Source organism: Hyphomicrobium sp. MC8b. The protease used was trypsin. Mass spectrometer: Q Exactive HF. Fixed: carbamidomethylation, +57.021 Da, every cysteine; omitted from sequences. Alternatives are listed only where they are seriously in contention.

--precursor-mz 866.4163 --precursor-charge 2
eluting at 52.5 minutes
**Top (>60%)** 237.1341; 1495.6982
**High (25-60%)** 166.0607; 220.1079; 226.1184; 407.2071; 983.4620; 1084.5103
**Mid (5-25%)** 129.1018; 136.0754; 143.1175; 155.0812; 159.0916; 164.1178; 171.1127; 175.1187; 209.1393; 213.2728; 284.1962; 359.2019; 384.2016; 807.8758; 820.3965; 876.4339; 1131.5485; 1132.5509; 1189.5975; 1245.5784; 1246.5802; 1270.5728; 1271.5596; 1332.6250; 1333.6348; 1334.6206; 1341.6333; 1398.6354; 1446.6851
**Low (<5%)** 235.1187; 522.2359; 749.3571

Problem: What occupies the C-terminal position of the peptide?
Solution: Arginine, written R.

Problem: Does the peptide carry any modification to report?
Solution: None.

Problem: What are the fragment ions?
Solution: 175.1187 is y1 +R | 407.2071 is y3 +TM | 522.2359 is y4 +D | 749.3571 is y6 +NI | 820.3965 is y7 +A | 1084.5103 is y9 +TY | 1270.5728 is y10 +W | 1341.6333 is y11 +A | 1398.6354 is y12 +G | 1495.6982 is y13 +P | 237.1341 is b2 +VH | 983.4620 is b9 | 807.8758 is y14-H2O++ | 209.1393 is a2 | 155.0812 is internal PG | 226.1184 is internal PGA | 235.1187 is internal HP | 136.0754 is imm. Y | 159.0916 is imm. W

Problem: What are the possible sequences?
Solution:
1. VHPGAWTYANIDTMR, 99%